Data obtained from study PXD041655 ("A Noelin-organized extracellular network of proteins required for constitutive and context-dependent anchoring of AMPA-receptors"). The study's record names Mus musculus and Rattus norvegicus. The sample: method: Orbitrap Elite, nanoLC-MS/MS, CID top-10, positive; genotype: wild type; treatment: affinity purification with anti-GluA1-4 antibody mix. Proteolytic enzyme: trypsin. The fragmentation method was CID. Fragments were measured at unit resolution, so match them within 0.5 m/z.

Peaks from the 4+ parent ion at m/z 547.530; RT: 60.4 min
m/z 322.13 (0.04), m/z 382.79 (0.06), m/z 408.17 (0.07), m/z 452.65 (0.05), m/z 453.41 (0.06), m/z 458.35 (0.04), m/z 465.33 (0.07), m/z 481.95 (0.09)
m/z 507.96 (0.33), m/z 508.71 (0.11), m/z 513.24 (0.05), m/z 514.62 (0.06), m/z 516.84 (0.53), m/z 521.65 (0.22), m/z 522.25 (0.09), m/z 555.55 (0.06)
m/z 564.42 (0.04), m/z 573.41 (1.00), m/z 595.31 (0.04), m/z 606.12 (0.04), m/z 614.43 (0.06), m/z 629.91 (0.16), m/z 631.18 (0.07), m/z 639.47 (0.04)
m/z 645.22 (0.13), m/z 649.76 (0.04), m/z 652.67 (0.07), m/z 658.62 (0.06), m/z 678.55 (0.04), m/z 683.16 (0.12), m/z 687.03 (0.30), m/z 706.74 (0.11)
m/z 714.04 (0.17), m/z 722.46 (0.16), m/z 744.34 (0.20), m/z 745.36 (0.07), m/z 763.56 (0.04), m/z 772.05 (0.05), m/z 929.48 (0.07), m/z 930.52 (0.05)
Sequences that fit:
  AHFSAMVANLIQC[Carbamidomethyl]VPVHHR: 0.99
Modified residues: carbamidomethylation on C13
Elemental formula: C96H151N31O24S2
Monoisotopic mass: 2186.0990 Da
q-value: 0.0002
Measured neutral mass: 2186.091 Da
Fragment ions: 408.17 [b8 2+] | 465.33 [b9 2+] | 481.95 [y12 3+] | 516.84 [y8 2+] | 521.65 [b10 2+] | 573.41 [y9 2+] | 629.91 [y10 2+] | 645.22 [b6 or y5] | 687.03 [y11 2+] | 722.46 [b13 2+ or y12 2+] | 744.34 [y6 or b7]